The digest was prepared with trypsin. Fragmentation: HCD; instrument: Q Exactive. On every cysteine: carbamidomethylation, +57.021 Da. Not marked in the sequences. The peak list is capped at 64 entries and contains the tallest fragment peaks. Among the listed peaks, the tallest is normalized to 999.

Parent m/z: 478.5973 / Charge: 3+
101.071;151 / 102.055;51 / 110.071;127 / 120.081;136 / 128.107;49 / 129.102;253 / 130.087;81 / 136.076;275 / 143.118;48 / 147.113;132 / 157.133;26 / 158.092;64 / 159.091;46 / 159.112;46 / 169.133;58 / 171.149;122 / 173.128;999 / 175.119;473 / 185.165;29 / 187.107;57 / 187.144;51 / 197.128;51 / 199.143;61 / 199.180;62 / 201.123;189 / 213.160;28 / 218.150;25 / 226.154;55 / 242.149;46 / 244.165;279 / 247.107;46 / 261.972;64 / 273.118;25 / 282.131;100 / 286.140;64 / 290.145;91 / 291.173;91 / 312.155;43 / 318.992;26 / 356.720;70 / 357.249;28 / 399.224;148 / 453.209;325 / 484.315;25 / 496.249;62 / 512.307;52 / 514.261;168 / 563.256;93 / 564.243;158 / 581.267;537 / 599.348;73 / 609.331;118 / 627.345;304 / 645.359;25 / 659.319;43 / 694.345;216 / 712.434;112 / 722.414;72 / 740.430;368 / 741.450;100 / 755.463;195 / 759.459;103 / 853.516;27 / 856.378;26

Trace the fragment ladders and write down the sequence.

Neutral mass 1432.770 Da (precursor m/z 478.5973, 3+).

Start at 19.018 (water plus a proton) and follow the y series from the C-terminus:
y1 175.119: +156.101 = R
y2 290.145: +115.026 = D
y3 453.209: +163.064 = Y
y4 581.267: +128.058 = Q
y5 694.345: +113.078 = L/I
From: last y ion; to: whole peptide (MH+); difference: 739.43 = a stretch that the mass alone does not identify

b series, N-terminal end first, starting from the mass of a proton (1.007):
b? 514.261: +513.254 = a stretch that the mass alone does not identify
b? 627.345: +113.084 = L/I
b? 740.430: +113.085 = L/I
b? 853.516: +113.086 = L/I

Putting the steps together: <gap 513.254>LLLQYDR. This is not a full sequence. Mass does not tell L from I, so L stands for either.

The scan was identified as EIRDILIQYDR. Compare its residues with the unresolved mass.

The gap of 513.254 is EIRD, calculated 513.255.
Calculated mass 1432.767 Da; observed 1432.770 Da.

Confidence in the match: 99%
Matched peaks: imm Q (101.071); a1 (102.055); imm Y (136.076); y1-NH3 (158.092); y1 (175.119); int IQ (242.149); y2-NH3 (273.118); y4-H2O++ (282.131); y2 (290.145); y3 (453.209); b4-H2O (496.249); b4 (514.261); y4-H2O (563.256); y4-NH3 (564.243); y4 (581.267); a5 (599.348); b5-H2O (609.331); b5 (627.345); y5 (694.345); a6 (712.434); b6-H2O (722.414); b6 (740.430); b7 (853.516)